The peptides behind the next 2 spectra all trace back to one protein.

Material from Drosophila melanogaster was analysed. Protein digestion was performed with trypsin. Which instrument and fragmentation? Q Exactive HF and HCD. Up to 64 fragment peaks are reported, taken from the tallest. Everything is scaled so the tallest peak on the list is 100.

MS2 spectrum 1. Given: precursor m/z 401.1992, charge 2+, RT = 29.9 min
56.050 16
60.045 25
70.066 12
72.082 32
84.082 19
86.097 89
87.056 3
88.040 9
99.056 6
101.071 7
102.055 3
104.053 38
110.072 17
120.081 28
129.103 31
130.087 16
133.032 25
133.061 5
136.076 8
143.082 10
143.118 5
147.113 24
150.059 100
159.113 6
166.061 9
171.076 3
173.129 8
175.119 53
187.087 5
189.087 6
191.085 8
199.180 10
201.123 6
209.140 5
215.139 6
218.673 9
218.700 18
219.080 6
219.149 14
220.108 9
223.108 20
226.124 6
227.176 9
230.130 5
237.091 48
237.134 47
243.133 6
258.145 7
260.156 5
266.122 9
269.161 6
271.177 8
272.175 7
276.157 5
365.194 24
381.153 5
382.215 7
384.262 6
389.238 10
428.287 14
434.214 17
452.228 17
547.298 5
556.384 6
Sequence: VHQSISM (probable, 95%)
Ion assignments: 60.045 immonium S, 72.082 immonium V, 86.097 immonium L/I, 101.071 immonium Q, 104.053 immonium M, 110.072 immonium H, 150.059 y1, 173.129 int(SI-CO), 201.123 int(SI), 209.140 a2, 219.080 y2-H2O, 237.091 y2, 237.134 b2, 365.194 b3, 434.214 b4-H2O, 452.228 b4, 547.298 b5-H2O

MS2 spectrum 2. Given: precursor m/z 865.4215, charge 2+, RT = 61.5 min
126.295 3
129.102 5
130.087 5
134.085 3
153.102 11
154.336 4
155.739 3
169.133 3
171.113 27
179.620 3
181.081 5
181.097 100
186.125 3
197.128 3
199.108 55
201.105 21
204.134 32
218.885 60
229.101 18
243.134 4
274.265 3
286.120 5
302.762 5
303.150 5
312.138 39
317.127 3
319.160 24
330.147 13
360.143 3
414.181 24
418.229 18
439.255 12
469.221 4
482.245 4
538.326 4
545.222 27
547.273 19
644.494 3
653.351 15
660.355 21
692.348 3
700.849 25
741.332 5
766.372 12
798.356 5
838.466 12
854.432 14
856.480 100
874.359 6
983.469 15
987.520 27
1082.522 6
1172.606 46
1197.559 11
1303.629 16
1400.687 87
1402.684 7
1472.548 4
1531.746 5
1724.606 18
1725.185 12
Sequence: PTMPMGQMPVLEVDGK (confident, 99%)
Ion assignments: 129.102 y1-H2O, 130.087 y1-NH3, 169.133 int(PV-CO), 171.113 a2, 181.097 b2-H2O, 186.125 y2-H2O, 197.128 int(PV), 199.108 b2, 201.105 int(MP-CO), 204.134 y2, 229.101 int(MP), 243.134 int(LE), 286.120 int(PMG), 312.138 b3-H2O, 317.127 int(MGQ), 319.160 y3, 330.147 b3, 360.143 int(MPM), 414.181 int(PMGQ), 418.229 y4, 439.255 int(PVLE), 538.326 int(PVLEV), 545.222 int(PMGQM), 547.273 y5, 653.351 int(PVLEVD), 660.355 y6, 692.348 y13-NH3^2+, 700.849 y13^2+, 766.372 y14^2+, 838.466 y8-H2O, 856.480 y8, 874.359 b8, 987.520 y9, 1172.606 y11, 1303.629 y12, 1400.687 y13, 1531.746 y14

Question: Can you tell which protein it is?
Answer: Glutathione S-transferase S1 (GstS1, P41043).

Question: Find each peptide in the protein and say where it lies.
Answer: PTMPMGQMPVLEVDGK (90-105), VHQSISM (107-113).

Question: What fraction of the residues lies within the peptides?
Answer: 9% (23 of 249 residues).